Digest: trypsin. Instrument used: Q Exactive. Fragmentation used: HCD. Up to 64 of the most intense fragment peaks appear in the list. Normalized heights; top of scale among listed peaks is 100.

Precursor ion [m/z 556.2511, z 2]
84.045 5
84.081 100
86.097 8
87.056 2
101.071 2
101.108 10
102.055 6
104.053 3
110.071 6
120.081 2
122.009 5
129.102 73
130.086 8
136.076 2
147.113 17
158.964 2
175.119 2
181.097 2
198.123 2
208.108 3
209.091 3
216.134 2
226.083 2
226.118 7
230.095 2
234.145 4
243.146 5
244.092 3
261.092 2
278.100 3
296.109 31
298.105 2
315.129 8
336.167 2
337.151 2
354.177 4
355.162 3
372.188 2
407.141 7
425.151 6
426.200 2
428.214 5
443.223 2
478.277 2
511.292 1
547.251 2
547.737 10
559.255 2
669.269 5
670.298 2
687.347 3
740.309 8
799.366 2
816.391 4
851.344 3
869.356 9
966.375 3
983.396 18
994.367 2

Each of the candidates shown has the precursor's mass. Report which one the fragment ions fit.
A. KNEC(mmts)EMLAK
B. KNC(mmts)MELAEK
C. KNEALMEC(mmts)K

KNEALMEC(mmts)K, labeled C.

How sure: very high
Peak identities: immonium E-H2O at 84.045, immonium K-NH3 at 84.081, immonium L/I at 86.097, immonium N at 87.056, a_1 at 101.108, immonium E at 102.055, immonium M at 104.053, y_1-H2O at 129.102, y_1-NH3 at 130.086, y_1 at 147.113, int NE-H2O at 226.083, b_2-NH3 at 226.118, b_2 at 243.146, int NE at 244.092, y_2-H2O at 278.100, y_2 at 296.109, int NEA at 315.129, b_3-H2O at 354.177, b_3-NH3 at 355.162, b_3 at 372.188, y_3-H2O at 407.141, y_3 at 425.151, b_4-NH3 at 426.200, int NEAL at 428.214, b_4 at 443.223, precursor-H2O++ at 547.251, precursor-NH3++ at 547.737, y_5 at 669.269, b_6 at 687.347, y_6 at 740.309, b_7-NH3 at 799.366, b_7 at 816.391, y_7-H2O at 851.344, y_7 at 869.356, y_8-NH3 at 966.375, y_8 at 983.396